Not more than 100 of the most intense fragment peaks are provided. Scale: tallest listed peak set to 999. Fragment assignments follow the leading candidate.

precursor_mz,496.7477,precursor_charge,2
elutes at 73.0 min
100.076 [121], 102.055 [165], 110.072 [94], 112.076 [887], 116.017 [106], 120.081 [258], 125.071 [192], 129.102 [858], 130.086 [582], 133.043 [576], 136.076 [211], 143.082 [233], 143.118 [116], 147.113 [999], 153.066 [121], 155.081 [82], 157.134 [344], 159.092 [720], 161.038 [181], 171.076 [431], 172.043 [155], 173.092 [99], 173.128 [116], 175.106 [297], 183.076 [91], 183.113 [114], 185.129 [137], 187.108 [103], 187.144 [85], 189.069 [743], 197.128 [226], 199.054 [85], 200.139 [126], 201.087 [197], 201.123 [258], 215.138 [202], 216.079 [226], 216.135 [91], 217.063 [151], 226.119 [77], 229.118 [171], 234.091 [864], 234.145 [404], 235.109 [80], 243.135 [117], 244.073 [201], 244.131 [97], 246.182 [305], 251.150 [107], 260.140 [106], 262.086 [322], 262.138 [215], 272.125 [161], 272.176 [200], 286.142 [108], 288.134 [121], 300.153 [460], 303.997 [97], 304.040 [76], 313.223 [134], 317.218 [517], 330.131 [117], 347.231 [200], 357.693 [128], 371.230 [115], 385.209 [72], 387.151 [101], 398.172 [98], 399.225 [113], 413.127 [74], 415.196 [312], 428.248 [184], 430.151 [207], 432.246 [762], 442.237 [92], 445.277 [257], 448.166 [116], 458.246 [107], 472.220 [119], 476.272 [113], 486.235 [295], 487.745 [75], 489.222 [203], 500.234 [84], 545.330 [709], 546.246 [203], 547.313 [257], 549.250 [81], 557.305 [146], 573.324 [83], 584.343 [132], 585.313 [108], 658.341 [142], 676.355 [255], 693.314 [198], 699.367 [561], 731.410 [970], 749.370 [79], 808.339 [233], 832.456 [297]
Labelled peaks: 147.113 [y1 +K] | 246.182 [y2 +V] | 317.218 [y3 +A] | 432.246 [y4 +D] | 545.330 [y5 +I] | 731.410 [y6 +W] | 832.456 [y7 +T] | 262.086 [b2 +C[Carbamidomethyl]T] | 448.166 [b3 +W] | 129.102 [y1-H2O] | 130.086 [y1-NH3] | 357.693 [y6-NH3++] | 244.073 [b2-H2O] | 430.151 [b3-H2O] | 133.043 [a1] | 234.091 [a2] | 487.745 [precursor-H2O++] | 286.142 [DAV internal] | 300.153 [IDA internal] | 399.225 [IDAV internal] | 415.196 [WID internal] | 486.235 [WIDA internal] | 159.092 [Imm-W]
Leading candidate: C[Carbamidomethyl]TWIDAVK
Conf.: 99%
Other contenders: n/a
Modified residues: carbamidomethylation on C1 | Theoretical neutral mass: 991.4797 Da | Precursor error: +1.2 ppm | Matched intensity: 44% | Organism: Helicobacter cinaedi | Stretches of unproven order: none

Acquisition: Organism of origin: Helicobacter cinaedi CCUG 18818 = ATCC BAA-847. Digestion was done with trypsin. Spectrometer: Q Exactive HF.